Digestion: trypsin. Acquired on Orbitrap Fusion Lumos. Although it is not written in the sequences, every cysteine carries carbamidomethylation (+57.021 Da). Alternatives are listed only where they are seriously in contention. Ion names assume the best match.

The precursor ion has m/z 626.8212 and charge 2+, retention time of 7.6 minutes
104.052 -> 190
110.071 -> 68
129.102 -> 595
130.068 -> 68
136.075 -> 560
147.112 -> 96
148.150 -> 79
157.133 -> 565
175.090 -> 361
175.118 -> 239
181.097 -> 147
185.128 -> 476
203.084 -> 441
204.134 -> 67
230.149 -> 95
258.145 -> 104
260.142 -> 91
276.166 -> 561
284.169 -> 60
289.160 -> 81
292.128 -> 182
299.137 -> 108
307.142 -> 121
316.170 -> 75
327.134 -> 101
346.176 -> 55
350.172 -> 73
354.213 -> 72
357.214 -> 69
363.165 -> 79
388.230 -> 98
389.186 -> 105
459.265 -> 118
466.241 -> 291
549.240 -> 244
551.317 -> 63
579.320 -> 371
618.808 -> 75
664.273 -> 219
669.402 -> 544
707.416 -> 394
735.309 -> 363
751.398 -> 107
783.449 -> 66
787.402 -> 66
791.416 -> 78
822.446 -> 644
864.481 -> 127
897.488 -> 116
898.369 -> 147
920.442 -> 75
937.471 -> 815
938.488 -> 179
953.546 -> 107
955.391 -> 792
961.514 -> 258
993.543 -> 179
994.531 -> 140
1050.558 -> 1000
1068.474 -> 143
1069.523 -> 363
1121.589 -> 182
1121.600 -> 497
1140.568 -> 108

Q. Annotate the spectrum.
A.
y1 +R	175.118
y3 +YQ	466.241
y4 +L	579.320
y5 +K	707.416
y5^2	354.213
y6 +D	822.446
y7 +D	937.471
y8 +L	1050.558
y9 +A	1121.600
b2 +MA	203.084
b3 +L	316.170
b7	787.402
y7-NH3	920.442
a2	175.090
internal-AL-CO	157.133
internal-AL	185.128
internal-YQ	292.128
internal-DKL	357.214
imm M	104.052
imm Y	136.075

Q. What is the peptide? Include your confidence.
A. MALDDKLYQR
Match probability: 0.99

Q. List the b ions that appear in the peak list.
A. b2, b3 and b7.

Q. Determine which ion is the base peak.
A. m/z 1050.558 represents y8, namely the last 8 residues (LDDKLYQR), charge 1+.